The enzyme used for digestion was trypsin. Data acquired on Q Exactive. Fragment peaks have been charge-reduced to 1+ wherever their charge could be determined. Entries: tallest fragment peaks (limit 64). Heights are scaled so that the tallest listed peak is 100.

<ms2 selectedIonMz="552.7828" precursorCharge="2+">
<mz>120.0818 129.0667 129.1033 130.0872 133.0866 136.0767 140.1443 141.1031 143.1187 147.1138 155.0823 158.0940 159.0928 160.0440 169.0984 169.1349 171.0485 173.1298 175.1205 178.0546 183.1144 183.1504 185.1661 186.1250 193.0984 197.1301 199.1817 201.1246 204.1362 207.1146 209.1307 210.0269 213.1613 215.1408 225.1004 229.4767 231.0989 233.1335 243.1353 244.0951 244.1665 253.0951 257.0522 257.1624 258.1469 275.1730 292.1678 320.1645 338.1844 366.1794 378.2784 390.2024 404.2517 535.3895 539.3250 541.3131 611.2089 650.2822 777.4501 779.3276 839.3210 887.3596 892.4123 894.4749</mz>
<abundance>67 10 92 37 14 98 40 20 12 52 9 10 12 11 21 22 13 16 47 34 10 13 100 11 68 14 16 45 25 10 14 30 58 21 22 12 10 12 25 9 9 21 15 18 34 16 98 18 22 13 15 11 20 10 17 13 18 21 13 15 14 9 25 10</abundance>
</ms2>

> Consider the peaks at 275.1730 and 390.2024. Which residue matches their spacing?
The residue matching the gap of 115.0294 is aspartate (D), residue mass 115.0269.

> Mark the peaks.
129.1033 = y1-H2O, 130.0872 = y1-NH3, 147.1138 = y1, 185.1661 = a2, 213.1613 = b2, 257.1624 = y2-H2O, 258.1469 = y2-NH3, 275.1730 = y2, 390.2024 = y3, 650.2822 = y5, 779.3276 = y6, 892.4123 = y7

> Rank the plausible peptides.
VLLEMEDQK (secure, 99%)

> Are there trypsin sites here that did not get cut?
There are none.

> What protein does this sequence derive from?
TRAF3-interacting JNK-activating modulator (TRAF3IP3, Q9Y228), residues 268 to 276.